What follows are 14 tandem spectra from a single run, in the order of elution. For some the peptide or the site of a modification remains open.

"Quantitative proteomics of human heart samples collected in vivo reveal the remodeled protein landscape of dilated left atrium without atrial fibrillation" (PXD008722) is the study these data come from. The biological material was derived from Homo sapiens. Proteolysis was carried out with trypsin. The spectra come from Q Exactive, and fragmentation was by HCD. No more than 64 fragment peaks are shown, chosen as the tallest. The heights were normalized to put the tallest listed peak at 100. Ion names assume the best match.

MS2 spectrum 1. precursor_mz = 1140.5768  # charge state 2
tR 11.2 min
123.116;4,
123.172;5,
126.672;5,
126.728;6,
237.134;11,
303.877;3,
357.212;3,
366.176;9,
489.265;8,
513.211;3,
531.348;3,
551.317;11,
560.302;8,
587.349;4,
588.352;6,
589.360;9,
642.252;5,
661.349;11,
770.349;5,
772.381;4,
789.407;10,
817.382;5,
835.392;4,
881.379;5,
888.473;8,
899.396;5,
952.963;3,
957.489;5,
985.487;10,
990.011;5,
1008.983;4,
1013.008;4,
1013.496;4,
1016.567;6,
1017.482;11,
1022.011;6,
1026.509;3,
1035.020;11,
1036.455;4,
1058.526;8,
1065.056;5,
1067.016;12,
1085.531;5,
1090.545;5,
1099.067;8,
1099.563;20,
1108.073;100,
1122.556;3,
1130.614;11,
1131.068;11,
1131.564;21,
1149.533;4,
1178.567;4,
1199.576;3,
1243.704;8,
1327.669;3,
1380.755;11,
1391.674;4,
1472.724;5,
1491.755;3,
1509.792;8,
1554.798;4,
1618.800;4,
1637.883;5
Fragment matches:
y4: 489.265
y5: 560.302
y6: 661.349
y7: 789.407
y8: 888.473
y9: 1016.567
y10: 1130.614
y11: 1243.704
y12: 1380.755
y13: 1509.792
y14: 1637.883
y16(2+): 957.489
y17(2+): 1022.011
y18(2+): 1090.545
b2: 237.134
b3: 366.176
b4: 513.211
b5: 642.252
b6: 770.349
b7: 899.396
b8: 1036.455
b9: 1149.533
b11: 1391.674
b13: 1618.800
b16(2+): 952.963
b17(2+): 1017.482
b18(2+): 1067.016
y3-H2O: 357.212
y7-NH3: 772.381
y17-CH4SO(2+): 990.011
y17-H2O(2+): 1013.008
y17-NH3(2+): 1013.496
b7-CH4SO: 835.392
b7-H2O: 881.379
b9-CH4SO: 1085.531
b10-CH4SO: 1199.576
b11-CH4SO: 1327.669
b12-H2O: 1472.724
b13-CH4SO: 1554.798
b17-NH3(2+): 1008.983
parent-CH4SO(2+): 1108.073
parent-H2O(2+): 1131.068
parent-NH3(2+): 1131.564
Interpretation: VHEM(ox)EKEHLNKVQTANEVK isolated at M+1
Chance of being right: 99%
Theoretical neutral mass: 2278.1376 Da | Backbone bonds with an ion: 18 of 18 | Order not shown by the fragments: none

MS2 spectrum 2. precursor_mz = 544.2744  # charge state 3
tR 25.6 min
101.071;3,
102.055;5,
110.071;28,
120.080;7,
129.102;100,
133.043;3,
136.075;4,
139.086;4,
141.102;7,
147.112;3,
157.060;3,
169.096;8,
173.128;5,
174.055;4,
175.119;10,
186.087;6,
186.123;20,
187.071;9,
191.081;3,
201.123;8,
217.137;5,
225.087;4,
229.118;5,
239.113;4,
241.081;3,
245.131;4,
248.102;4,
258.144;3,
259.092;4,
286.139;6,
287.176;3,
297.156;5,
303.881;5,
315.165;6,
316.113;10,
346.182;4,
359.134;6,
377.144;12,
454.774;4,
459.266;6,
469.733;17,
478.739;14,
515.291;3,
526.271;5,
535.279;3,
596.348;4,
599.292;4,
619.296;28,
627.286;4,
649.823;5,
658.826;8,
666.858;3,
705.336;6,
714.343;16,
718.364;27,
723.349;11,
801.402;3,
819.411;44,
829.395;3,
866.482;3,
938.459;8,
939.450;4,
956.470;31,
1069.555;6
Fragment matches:
y1: 175.119
y3: 346.182
y4: 459.266
y5: 619.296
y6: 718.364
y7: 819.411
y8: 956.470
y8(2+): 478.739
y9: 1069.555
y9(2+): 535.279
y11(2+): 658.826
y12(2+): 723.349
b2: 186.123
b3: 315.165
y7-H2O: 801.402
y8-H2O: 938.459
y8-NH3: 939.450
y8-H2O(2+): 469.733
y9-H2O(2+): 526.271
y11-H2O(2+): 649.823
y12-H2O(2+): 714.343
b2-NH3: 169.096
b3-H2O: 297.156
internal TV-CO: 173.128
internal EG: 187.071
internal TV: 201.123
internal HT: 239.113
internal GW(kyn): 248.102
internal KE: 258.144
internal EGW(kyn)-H2O: 359.134
internal EGW(kyn): 377.144
imm E: 102.055
imm H: 110.071
imm C(cam): 133.043
Interpretation: GKEGW(kyn)IHTVC(cam)INGR
Chance of being right: 90%
Theoretical neutral mass: 1629.8046 Da | Backbone bonds with an ion: 10 of 13 | Order not shown by the fragments: G1-K2, G4-W5, N12-G13

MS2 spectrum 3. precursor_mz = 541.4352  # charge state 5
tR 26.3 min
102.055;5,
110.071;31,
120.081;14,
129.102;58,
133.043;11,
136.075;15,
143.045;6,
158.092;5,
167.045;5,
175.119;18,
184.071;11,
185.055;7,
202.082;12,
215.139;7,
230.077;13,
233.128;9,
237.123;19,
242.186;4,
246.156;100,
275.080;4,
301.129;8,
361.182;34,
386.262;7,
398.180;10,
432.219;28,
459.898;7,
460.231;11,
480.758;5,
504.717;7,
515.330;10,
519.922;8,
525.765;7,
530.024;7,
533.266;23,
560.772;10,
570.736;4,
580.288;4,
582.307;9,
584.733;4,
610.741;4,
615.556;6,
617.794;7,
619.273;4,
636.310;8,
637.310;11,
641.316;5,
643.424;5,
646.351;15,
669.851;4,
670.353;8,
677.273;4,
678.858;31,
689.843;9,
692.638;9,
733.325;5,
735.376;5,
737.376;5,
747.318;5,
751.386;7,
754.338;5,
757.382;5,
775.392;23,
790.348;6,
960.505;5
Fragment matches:
y1: 175.119
y2: 246.156
y3: 361.182
y4: 432.219
y5: 533.266
y6: 646.351
y7: 775.392
y9: 960.505
y9(2+): 480.758
y10(2+): 560.772
y11(2+): 617.794
y13(2+): 733.325
y14(2+): 790.348
y18(3+): 692.638
b2: 230.077
y1-NH3: 158.092
y7-H2O: 757.382
b10-NH3(2+): 610.741
a2: 202.082
internal LT: 215.139
internal NC(cam): 275.080
internal YH: 301.129
internal PYH: 398.180
internal PYHPDH: 747.318
imm E: 102.055
imm H: 110.071
imm F: 120.081
imm C(cam): 133.043
imm Y: 136.075
Interpretation: NDPYHPDHFNC(cam)ANC(cam)GKELTADAR isolated at M+1
Chance of being right: 99%
Theoretical neutral mass: 2701.1398 Da | Backbone bonds with an ion: 14 of 22 | Order not shown by the fragments: N1-D2, P3-H5, P6-F9, C11-A12, G15-K16

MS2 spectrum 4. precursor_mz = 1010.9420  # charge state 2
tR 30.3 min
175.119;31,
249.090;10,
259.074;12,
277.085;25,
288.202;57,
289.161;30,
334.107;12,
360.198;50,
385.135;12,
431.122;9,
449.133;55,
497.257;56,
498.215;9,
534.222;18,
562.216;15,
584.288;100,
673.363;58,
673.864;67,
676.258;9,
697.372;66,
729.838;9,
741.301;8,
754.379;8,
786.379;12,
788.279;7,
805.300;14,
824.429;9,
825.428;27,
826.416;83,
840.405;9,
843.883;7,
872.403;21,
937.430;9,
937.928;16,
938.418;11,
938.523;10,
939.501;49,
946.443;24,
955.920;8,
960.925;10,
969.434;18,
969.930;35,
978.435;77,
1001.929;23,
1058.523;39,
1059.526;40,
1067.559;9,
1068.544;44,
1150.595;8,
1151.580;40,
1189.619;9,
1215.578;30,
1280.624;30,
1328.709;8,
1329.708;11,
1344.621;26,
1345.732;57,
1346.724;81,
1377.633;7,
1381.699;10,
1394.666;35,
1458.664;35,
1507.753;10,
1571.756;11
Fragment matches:
y1: 175.119
y2: 289.161
b2: 277.085
b3: 334.107
b4: 449.133
b5: 562.216
b6: 676.258
b7: 805.300
b2-H2O: 259.074
b4-CH4SO: 385.135
b4-H2O: 431.122
b5-CH4SO: 498.215
b7-CH4SO: 741.301
b7-NH3: 788.279
a2: 249.090
a5: 534.222
parent-H2O(2+): 1001.929
Interpretation: M(ox)EGDLNEM(diox)EIQLGHSNR
Chance of being right: 85%
Theoretical neutral mass: 2019.8626 Da | Backbone bonds with an ion: 8 of 16 | Order not shown by the fragments: M1-E2, M8-S15

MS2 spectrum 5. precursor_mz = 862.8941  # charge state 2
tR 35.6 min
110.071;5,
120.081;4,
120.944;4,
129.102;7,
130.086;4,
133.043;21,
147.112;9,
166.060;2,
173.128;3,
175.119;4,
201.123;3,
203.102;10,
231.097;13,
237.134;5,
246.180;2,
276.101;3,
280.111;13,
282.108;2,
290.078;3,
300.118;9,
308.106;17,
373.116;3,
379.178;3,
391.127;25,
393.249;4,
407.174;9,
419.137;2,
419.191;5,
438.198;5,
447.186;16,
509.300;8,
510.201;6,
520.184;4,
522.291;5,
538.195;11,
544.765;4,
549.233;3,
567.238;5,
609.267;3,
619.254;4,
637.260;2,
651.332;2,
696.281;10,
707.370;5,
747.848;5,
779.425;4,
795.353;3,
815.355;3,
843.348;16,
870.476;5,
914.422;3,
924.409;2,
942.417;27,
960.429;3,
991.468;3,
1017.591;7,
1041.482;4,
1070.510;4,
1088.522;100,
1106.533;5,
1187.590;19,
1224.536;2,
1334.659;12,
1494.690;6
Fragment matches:
y1: 147.112
y2: 246.180
y3: 393.249
y4: 522.291
y5: 651.332
y6: 779.425
y8: 991.468
y9: 1088.522
y9(2+): 544.765
y10: 1187.590
y11: 1334.659
y12: 1494.690
y12(2+): 747.848
b2: 231.097
b3: 391.127
b4: 538.195
b5: 637.260
y1-H2O: 129.102
y1-NH3: 130.086
y9-H2O: 1070.510
b3-H2O: 373.116
b4-H2O: 520.184
b5-H2O: 619.254
a2: 203.102
a4: 510.201
a5: 609.267
internal C(cam)F-CO: 280.111
internal EC(cam): 290.078
internal C(cam)F: 308.106
internal C(cam)FV: 407.174
internal PD(-h2o)DK: 438.198
internal PD(-h2o)DKE: 567.238
internal PD(-h2o)DKEE: 696.281
imm F: 120.081
imm C(cam): 133.043
Interpretation: TEC(cam)FVPD(-h2o)DKEEFVK
Chance of being right: 45%
Runners-up: TEC(cam)FVPDD(-h2o)KEEFVK 45%
The doubt is over which residue is modified.

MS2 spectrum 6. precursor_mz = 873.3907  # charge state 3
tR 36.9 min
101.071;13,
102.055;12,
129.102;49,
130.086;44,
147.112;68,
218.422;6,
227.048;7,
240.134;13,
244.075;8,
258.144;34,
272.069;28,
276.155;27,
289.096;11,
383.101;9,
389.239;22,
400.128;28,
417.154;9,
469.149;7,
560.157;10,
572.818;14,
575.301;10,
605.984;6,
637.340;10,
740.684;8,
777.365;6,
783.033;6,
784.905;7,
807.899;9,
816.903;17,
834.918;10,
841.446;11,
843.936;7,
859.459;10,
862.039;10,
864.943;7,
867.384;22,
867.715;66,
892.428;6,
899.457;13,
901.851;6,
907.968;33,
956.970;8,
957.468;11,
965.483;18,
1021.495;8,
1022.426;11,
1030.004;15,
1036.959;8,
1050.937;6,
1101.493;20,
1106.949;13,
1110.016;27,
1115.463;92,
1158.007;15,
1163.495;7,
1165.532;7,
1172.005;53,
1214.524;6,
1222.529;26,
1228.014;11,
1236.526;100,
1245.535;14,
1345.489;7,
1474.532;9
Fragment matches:
y1: 147.112
y2: 276.155
y3: 389.239
y5: 575.301
y10(2+): 572.818
y11(2+): 637.340
y14(2+): 843.936
y15(2+): 907.968
y16(2+): 965.483
y17(2+): 1030.004
y18(2+): 1110.016
y19(2+): 1165.532
b2: 289.096
b3: 400.128
b4: 560.157
b10: 1345.489
b11: 1474.532
b16(2+): 1022.426
b17(2+): 1050.937
b18(2+): 1115.463
b19(2+): 1172.005
b20(2+): 1236.526
y1-H2O: 129.102
y1-NH3: 130.086
y2-H2O: 258.144
y15-NH3(2+): 899.457
y16-NH3(2+): 956.970
y17-NH3(2+): 1021.495
b2-NH3: 272.069
b3-NH3: 383.101
b18-NH3(2+): 1106.949
b19-NH3(2+): 1163.495
b20-NH3(2+): 1228.014
parent-H2O(3+): 867.384
parent-NH3(3+): 867.715
imm Q: 101.071
imm E: 102.055
y16-NH3(2+) 13C: 957.468
Interpretation: C(cam)QQ(-nh3)C(cam)EDQQREEATRLQGELEK
Chance of being right: 70%

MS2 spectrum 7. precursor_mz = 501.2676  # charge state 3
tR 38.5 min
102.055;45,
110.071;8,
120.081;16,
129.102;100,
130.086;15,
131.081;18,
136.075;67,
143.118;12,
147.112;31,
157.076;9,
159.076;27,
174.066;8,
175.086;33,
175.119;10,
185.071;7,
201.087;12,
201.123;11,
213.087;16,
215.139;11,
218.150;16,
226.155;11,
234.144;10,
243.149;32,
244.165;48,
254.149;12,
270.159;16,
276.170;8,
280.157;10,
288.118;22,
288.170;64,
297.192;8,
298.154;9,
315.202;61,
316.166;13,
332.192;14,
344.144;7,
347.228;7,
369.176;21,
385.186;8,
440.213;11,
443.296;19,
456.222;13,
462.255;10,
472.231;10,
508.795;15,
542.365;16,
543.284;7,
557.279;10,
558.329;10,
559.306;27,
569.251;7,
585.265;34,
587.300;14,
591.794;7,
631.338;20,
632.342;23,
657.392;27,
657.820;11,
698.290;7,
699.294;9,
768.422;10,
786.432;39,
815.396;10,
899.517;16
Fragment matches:
y1: 147.112
y2: 218.150
y3: 315.202
y4: 443.296
y5: 542.365
y6: 657.392
y7: 786.432
y8: 899.517
b2: 316.166
y1-H2O: 129.102
y1-NH3: 130.086
y2-NH3: 201.123
y3-H2O: 297.192
y7-H2O: 768.422
b2-H2O: 298.154
b3-H2O: 385.186
b4-H2O: 456.222
b5-H2O: 585.265
a1: 175.086
a2: 288.170
internal SAE: 288.118
internal EDV: 344.144
imm E: 102.055
Interpretation: W(ox)LSAEIEDVKPAK
Chance of being right: 75%

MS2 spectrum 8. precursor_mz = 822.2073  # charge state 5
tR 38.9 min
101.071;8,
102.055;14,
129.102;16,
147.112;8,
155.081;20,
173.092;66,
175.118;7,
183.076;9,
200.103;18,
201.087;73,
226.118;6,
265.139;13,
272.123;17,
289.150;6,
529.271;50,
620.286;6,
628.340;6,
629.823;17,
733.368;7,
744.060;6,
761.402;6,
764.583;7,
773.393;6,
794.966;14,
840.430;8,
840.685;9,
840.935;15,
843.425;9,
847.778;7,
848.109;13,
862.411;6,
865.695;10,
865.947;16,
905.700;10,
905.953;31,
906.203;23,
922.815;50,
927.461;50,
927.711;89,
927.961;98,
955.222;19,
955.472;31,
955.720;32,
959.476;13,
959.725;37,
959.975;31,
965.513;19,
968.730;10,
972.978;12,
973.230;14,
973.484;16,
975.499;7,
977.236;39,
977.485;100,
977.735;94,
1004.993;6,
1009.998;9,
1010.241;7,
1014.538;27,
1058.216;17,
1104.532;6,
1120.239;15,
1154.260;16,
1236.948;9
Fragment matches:
y1: 175.118
y5: 529.271
y5(2+): 265.139
y6: 628.340
y8: 843.425
y20(3+): 744.060
y23(3+): 847.778
y25(3+): 922.815
y26(3+): 965.513
y27(3+): 1014.538
y28(3+): 1058.216
y29(3+): 1120.239
b2: 201.087
b3: 272.123
b2-H2O: 183.076
a2: 173.092
internal PAG: 226.118
imm Q: 101.071
imm E: 102.055
y23(3+) 13C: 848.109
Interpretation: AEAQSC(cam)TWMFKPQPVDRPVGSREQHLQVSQVPAGER isolated at M+1
Chance of being right: 90%
Theoretical neutral mass: 4105.0011 Da | Backbone bonds with an ion: 13 of 35 | Order not shown by the fragments: A1-E2, Q4-T7, P12-Q13, P14-D16, R17-V28, S29-Q30, P32-E35

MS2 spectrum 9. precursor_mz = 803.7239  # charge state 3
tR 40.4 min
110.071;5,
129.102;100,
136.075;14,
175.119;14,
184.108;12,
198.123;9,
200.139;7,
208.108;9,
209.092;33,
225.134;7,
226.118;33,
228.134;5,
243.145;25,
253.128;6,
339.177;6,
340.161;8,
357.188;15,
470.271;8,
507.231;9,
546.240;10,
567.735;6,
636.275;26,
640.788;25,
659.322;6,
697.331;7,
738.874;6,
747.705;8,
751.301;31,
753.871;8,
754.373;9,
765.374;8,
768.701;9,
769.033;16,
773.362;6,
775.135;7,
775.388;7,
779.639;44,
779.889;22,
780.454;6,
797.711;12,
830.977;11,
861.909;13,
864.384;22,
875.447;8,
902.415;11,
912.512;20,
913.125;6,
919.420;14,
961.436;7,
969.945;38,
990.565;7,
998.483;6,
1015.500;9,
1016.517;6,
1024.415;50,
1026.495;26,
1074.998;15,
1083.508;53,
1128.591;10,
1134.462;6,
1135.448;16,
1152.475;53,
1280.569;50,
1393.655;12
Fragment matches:
y1: 175.119
y4: 507.231
y5: 636.275
y6: 751.301
y7: 864.384
y8: 1024.415
y9: 1152.475
y10: 1280.569
y10(2+): 640.788
y11: 1393.655
y11(2+): 697.331
y12(2+): 753.871
y14(2+): 861.909
y15(2+): 919.420
y16(2+): 969.945
y17(2+): 1026.495
y18(2+): 1083.508
y19(3+): 765.374
b2: 243.145
b3: 357.188
b4: 470.271
b8: 902.415
b9: 1015.500
b10: 1128.591
y9-H2O: 1134.462
y9-NH3: 1135.448
y9-H2O(2+): 567.735
y16-NH3(2+): 961.436
y18-NH3(2+): 1074.998
b2-H2O: 225.134
b2-NH3: 226.118
b3-H2O: 339.177
b3-NH3: 340.161
b9-NH3: 998.483
parent-NH3(3+): 797.711
internal NL-CO: 200.139
internal NL: 228.134
y12(2+) 13C: 754.373
Interpretation: NKNLTDTDLIKQC(cam)IDEC(cam)TAR isolated at M+1
Chance of being right: 99%
Theoretical neutral mass: 2407.1472 Da | Backbone bonds with an ion: 16 of 19 | Order not shown by the fragments: T7-D8, C17-A19

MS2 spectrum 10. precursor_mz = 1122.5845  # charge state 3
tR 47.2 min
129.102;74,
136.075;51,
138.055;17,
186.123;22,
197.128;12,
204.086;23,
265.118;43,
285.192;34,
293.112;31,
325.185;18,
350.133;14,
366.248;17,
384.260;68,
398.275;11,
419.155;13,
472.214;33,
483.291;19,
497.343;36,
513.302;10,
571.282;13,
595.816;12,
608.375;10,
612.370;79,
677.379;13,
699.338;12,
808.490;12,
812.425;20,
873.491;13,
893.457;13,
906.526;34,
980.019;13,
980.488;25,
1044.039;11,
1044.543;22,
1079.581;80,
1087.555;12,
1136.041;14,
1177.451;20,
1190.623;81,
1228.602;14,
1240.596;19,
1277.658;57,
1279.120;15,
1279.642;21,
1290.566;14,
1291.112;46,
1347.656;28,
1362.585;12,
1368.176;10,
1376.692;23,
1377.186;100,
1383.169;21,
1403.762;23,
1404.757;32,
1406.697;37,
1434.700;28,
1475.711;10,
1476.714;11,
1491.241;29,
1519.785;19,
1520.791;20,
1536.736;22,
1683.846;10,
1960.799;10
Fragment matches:
y6: 677.379
y8: 893.457
y9: 980.488
y11: 1190.623
y11(2+): 595.816
y12: 1277.658
y13: 1406.697
y14: 1519.785
y26(2+): 1376.692
b3: 285.192
b4: 384.260
b5: 497.343
b6: 612.370
b8: 808.490
b20(2+): 1044.039
b21(2+): 1087.555
y26-NH3(2+): 1368.176
b4-H2O: 366.248
b14-H2O: 1404.757
a2: 129.102
internal GK: 186.123
internal PV: 197.128
internal TY: 265.118
internal GKVI: 398.275
internal PVTGK: 483.291
imm Y: 136.075
b20(2+) 13C: 1044.543
y26(2+) 13C: 1377.186
y14 13C: 1520.791
Interpretation: VGKVIDPVTGKPC(cam)AGTTYLESPLSSETTQLSK isolated at M+2
Chance of being right: 90%
Theoretical neutral mass: 3362.7279 Da | Backbone bonds with an ion: 12 of 31 | Order not shown by the fragments: V1-K3, P7-V8, T9-Y18, P22-L23, S25-E26, T27-K32

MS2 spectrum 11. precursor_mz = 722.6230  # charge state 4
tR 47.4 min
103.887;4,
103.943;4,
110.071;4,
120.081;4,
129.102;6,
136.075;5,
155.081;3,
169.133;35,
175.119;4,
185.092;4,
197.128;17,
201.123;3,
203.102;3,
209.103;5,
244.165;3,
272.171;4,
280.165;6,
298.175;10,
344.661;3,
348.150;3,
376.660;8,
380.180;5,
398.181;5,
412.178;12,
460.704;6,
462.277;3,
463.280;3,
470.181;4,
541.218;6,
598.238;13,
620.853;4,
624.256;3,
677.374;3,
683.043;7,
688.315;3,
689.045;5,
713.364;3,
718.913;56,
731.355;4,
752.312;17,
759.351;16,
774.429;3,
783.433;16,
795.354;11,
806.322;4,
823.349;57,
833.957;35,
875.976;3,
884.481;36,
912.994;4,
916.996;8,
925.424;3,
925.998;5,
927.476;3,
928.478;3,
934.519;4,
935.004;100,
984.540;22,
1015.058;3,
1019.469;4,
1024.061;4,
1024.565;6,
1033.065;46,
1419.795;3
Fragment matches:
y1: 175.119
y2: 272.171
y10(2+): 620.853
y12(2+): 718.913
y13(2+): 783.433
y14(2+): 833.957
y15(2+): 884.481
y16(2+): 935.004
y17(2+): 984.540
y18(2+): 1033.065
y18(3+): 689.045
b2: 209.103
b4: 470.181
b5: 541.218
b6: 598.238
b7(2+): 348.150
b8: 752.312
b8(2+): 376.660
b9: 823.349
b9(2+): 412.178
b10(2+): 460.704
b11: 1019.469
y12-NH3: 1419.795
y13-H2O(2+): 774.429
y15-NH3(2+): 875.976
y16-H2O(2+): 925.998
y18-H2O(2+): 1024.061
b8-CH4SO: 688.315
b9-CH4SO: 759.351
b9-NH3: 806.322
a9: 795.354
internal GP: 155.081
internal PV-CO: 169.133
internal TT-H2O: 185.092
internal PV: 197.128
internal VT: 201.123
internal TT: 203.102
internal PVT-H2O: 280.165
internal PVT: 298.175
imm H: 110.071
y18-H2O(2+) 13C: 1024.565
Interpretation: AHNM(ox)AGPGAPVTTTEPVTVQ(deam)EILQRPR
Chance of being right: 50%
Runners-up: AHNM(ox)AGPGAPVTTTEPVTVQEILQ(deam)RPR 40%
The doubt is over which residue is modified.

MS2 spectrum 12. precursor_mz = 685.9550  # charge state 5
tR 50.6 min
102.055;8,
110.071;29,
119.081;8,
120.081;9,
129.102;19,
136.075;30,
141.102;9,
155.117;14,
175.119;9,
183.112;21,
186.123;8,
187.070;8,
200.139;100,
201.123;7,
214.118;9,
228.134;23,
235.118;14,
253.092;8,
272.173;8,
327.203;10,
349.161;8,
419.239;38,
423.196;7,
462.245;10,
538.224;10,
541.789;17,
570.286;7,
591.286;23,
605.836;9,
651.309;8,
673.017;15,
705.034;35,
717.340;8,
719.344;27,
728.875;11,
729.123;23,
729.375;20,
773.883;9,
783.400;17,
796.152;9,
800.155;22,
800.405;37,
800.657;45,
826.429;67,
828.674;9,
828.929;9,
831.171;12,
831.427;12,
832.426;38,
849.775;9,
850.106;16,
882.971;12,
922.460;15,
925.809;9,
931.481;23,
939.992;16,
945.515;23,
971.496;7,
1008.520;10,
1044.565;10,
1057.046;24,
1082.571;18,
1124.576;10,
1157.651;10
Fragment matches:
y1: 175.119
y2: 272.173
y3: 419.239
y5: 591.286
y6: 719.344
y7: 832.426
y8: 945.515
y9: 1082.571
y9(2+): 541.789
y10(2+): 605.836
y14(2+): 826.429
y15(2+): 882.971
y16(2+): 939.992
y17(2+): 1008.520
y18(2+): 1057.046
y18(3+): 705.034
y22(3+): 849.775
y24(3+): 925.809
y25(3+): 971.496
b2: 228.134
b14(2+): 773.883
y16-NH3(2+): 931.481
a2: 200.139
internal TV-H2O: 183.112
internal DA: 187.070
internal TV: 201.123
internal PH: 235.118
internal HD: 253.092
internal PHN: 349.161
internal DAVH: 423.196
internal PHNI: 462.245
internal PQSEK: 570.286
imm E: 102.055
imm H: 110.071
imm F: 120.081
imm Y: 136.075
y22(3+) 13C: 850.106
Interpretation: NLDAVHDITVAYPHNIPQSEKHLLQGDFPR isolated at M+1
Chance of being right: 99%
Theoretical neutral mass: 3423.7324 Da | Backbone bonds with an ion: 18 of 29 | Order not shown by the fragments: N1-L2, D3-V5, D7-I8, T9-Y12, P17-E20, G26-D27

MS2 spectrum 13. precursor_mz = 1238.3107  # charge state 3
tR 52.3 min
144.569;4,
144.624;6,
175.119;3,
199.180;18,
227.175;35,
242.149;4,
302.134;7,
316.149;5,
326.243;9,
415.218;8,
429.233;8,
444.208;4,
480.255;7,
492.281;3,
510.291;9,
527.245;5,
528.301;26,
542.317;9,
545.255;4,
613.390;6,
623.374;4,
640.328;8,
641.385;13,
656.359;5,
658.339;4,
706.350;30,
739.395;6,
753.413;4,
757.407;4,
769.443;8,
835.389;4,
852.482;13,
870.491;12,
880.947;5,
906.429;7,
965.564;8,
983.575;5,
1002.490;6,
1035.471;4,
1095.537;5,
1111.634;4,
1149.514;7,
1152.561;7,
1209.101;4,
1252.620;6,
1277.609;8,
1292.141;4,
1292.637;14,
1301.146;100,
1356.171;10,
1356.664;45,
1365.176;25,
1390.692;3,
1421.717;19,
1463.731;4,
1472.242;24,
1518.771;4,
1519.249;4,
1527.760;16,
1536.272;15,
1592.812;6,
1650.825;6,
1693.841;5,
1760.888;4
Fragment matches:
y1: 175.119
y4: 480.255
y6: 706.350
y7: 835.389
y8: 906.429
y9: 1035.471
y10: 1149.514
y11: 1277.609
y12: 1390.692
y16: 1760.888
y16(2+): 880.947
y18(2+): 1002.490
y20(2+): 1095.537
y21(2+): 1152.561
y22(2+): 1209.101
y23(2+): 1252.620
y24(2+): 1301.146
y25(2+): 1365.176
y26(2+): 1421.717
y27(2+): 1472.242
y28(2+): 1536.272
y29(2+): 1592.812
y31(2+): 1693.841
b2: 227.175
b3: 326.243
b5: 528.301
b6: 641.385
b7: 769.443
b8: 870.491
b9: 983.575
b10: 1111.634
y24-H2O(2+): 1292.141
y24-NH3(2+): 1292.637
y25-H2O(2+): 1356.171
y25-NH3(2+): 1356.664
y27-NH3(2+): 1463.731
y28-NH3(2+): 1527.760
b5-H2O: 510.291
b6-H2O: 623.374
b8-H2O: 852.482
b9-H2O: 965.564
a2: 199.180
a6: 613.390
internal IQ: 242.149
internal VSD: 302.134
internal SDI: 316.149
internal LVSD: 415.218
internal SDIQ: 444.208
Interpretation: LLVSDIQTIQPSLNSVNEGGQKIKNEAEPEFASR isolated at M+1
Chance of being right: 99%
Theoretical neutral mass: 3710.9115 Da | Backbone bonds with an ion: 23 of 33 | Order not shown by the fragments: S4-D5, S15-V16, N17-E18, G19-K22, P29-E30, F31-S33

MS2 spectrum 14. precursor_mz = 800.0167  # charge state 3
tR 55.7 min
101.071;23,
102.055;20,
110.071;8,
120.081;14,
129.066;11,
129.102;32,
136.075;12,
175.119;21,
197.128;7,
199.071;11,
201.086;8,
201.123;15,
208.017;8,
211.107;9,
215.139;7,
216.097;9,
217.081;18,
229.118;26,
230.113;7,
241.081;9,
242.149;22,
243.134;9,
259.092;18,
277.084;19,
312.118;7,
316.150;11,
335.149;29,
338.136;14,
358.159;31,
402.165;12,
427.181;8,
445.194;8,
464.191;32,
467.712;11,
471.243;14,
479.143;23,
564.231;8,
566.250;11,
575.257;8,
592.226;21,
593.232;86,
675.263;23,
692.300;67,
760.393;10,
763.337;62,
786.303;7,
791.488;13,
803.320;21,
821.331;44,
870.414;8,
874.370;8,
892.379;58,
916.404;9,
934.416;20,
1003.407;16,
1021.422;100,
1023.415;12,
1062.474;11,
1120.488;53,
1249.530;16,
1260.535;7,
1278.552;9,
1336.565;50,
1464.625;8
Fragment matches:
y1: 175.119
y2: 335.149
y3: 464.191
y4: 593.232
y5: 692.300
y6: 763.337
y7: 892.379
y8: 1021.422
y9: 1120.488
y10: 1249.530
y11: 1336.565
y12: 1464.625
b2: 277.084
b4: 479.143
b5: 592.226
b7: 821.331
b8: 934.416
b9: 1062.474
b11: 1278.552
y7-H2O: 874.370
y8-H2O: 1003.407
b6-H2O: 675.263
b7-H2O: 803.320
b8-CH4SO: 870.414
b8-H2O: 916.404
b11-H2O: 1260.535
a5: 564.231
internal LT-H2O: 197.128
internal ES-H2O: 199.071
internal EA: 201.086
internal DL-CO: 201.123
internal LT: 215.139
internal QS: 216.097
internal ES: 217.081
internal DL: 229.118
internal TQ: 230.113
internal EE-H2O: 241.081
internal QL: 242.149
internal EE: 259.092
internal SDL: 316.150
internal EVE: 358.159
internal ESDL: 445.194
imm Q: 101.071
imm E: 102.055
Interpretation: M(ox)ESDLTQLQSEVEEAVQ(deam)EC(cam)R
Chance of being right: 99%
Theoretical neutral mass: 2397.0312 Da | Backbone bonds with an ion: 16 of 19 | Order not shown by the fragments: M1-E2, S3-D4, T6-Q7